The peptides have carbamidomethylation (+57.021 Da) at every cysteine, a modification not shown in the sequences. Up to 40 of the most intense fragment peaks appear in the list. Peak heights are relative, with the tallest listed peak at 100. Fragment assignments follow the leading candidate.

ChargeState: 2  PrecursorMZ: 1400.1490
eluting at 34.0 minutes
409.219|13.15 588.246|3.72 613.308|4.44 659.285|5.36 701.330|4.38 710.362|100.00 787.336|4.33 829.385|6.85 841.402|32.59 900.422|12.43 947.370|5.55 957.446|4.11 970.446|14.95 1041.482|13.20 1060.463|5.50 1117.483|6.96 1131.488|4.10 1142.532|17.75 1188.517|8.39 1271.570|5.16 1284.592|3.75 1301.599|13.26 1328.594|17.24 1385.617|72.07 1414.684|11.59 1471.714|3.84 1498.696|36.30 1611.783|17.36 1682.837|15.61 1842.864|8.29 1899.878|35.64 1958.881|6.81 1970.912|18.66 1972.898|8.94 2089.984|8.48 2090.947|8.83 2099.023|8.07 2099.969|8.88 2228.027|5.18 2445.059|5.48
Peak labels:
409.219  y3
613.308  y5
710.362  y6
841.402  y7
970.446  y8
1041.482  y9
1142.532  y10
1271.570  y11
1328.594  y12
1385.617  y13
1498.696  y14
1611.783  y15
1682.837  y16
1842.864  y17
1899.878  y18
1970.912  y19
2228.027  y21
2445.059  y23
701.330  b7
829.385  b8
900.422  b9
957.446  b10
1117.483  b11
1188.517  b12
1301.599  b13
1414.684  b14
1471.714  b15
1958.881  b20
Sequence: GIALGCEQAGCALLGGETAEMPGFYAR (confident, 99%)
Mass error: +0.3 ppm
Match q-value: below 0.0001
From protein: Phosphoribosylformylglycinamidine cyclo-ligase (purM, Q1D8V5)
Order not fixed by the main ion series: G1-L4, G5-C6, G23-F24, Y25-R27

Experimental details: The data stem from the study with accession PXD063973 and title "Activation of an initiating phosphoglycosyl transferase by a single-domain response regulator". The sample comes from Myxococcus xanthus DK 1622. Sample conditions: strain: DK1622 background; material: cells. Peptides were generated by digestion with trypsin. Tandem mass spectra were obtained on Orbitrap Exploris 480 by means of HCD fragmentation.